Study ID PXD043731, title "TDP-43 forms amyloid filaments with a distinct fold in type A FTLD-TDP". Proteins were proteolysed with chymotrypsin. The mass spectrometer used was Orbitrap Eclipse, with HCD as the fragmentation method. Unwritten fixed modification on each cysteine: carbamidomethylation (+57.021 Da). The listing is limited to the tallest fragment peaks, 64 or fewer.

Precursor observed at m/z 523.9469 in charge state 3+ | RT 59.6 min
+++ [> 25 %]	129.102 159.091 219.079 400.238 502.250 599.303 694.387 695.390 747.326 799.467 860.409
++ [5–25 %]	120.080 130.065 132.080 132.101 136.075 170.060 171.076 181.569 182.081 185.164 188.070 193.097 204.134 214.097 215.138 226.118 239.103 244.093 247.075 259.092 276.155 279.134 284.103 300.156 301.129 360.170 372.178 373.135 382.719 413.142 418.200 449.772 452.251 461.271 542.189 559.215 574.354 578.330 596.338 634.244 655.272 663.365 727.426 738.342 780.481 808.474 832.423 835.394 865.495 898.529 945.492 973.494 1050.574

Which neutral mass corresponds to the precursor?
The value is 1568.819 Da, the product of (m/z − 1.00728) and 3.

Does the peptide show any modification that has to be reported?
Modifications to report: none.

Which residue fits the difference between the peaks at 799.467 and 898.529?
Here the gap is 99.062, a match for valine (V) with its residue mass of 99.068.

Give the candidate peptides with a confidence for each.
WNEEIVPQIKEGK
Probability: 0.99

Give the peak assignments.
799.467 = y7 | 159.091 = imm. W | 400.238 = y7 2+ | 129.102 = y1-H2O | 284.103 = b2-NH3 | 574.354 = y5 | 542.189 = b4-NH3 | 461.271 = y4 | 373.135 = int. NEE | 898.529 = y8 | 655.272 = b5-NH3 | 596.338 = int. PQIKE | 301.129 = b2 | 372.178 = int. EEI | 559.215 = b4 | 204.134 = y2 | 449.772 = y8 2+ | 413.142 = b3-NH3

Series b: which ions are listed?
b2 and b4.

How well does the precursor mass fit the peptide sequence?
theoretical_mz=523.9472; error=-0.6 ppm.